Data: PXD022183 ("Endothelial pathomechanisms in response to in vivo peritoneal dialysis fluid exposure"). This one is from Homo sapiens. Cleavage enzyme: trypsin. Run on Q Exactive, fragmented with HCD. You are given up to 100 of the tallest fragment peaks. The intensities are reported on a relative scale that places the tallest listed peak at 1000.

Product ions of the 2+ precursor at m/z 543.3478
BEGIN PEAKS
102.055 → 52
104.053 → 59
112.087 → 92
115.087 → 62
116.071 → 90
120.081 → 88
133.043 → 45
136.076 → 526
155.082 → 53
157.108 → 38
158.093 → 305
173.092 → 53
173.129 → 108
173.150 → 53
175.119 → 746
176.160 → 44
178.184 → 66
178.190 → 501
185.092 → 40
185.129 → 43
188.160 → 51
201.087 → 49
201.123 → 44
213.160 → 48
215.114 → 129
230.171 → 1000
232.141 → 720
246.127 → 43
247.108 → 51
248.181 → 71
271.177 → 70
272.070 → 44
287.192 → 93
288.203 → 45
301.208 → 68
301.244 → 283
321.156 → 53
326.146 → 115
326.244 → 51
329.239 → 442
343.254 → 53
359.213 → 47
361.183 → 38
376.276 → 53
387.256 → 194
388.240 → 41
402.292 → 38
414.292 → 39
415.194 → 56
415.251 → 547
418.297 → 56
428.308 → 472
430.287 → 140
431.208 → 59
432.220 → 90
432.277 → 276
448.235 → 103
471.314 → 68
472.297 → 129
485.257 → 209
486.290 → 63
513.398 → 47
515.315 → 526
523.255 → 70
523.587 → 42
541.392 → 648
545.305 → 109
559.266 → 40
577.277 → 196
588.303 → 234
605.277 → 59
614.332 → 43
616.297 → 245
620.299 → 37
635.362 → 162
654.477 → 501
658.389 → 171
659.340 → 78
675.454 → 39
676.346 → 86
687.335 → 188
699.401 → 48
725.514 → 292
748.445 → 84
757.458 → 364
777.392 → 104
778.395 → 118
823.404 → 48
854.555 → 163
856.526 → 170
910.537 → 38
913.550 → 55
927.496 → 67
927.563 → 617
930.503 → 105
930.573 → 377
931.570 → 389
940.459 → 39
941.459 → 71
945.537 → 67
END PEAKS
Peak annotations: {"y1 +R": 175.12, "y2 +G": 232.14, "y3 +E": 361.18, "y4 +A": 432.22, "y5 +L": 545.31, "y6 +L": 658.39, "y7 +V": 757.46, "b1 +[+229.1629]-V": 329.24, "b2 +V": 428.31, "b3 +L": 541.39, "b4 +L": 654.48, "b5 +A": 725.51, "b6 +E": 854.56, "y1-H2O": 157.11, "y1-NH3": 158.09, "y2-NH3": 215.11, "y4-NH3": 415.19, "a1": 301.24, "a3": 513.40, "VLL internal": 326.24, "imm. E": 102.06, "imm. R-NH3": 112.09, "tag ion": 230.17}
Shortlist: {"[+229.1629]-VVLLAEGR": "99%"}
PTMs: a TMT 6/10/11-plex tag on the N-terminus
Formula: C46[13C]4H89N12[15N]O13
Precursor error: +0.3 ppm
Bond coverage: 7 of 7
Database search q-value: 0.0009
From protein: S-adenosylhomocysteine hydrolase-like protein 1 (AHCYL1, O43865)
Location: 434-441
Taxon: Homo sapiens
Order not fixed by the main ion series: none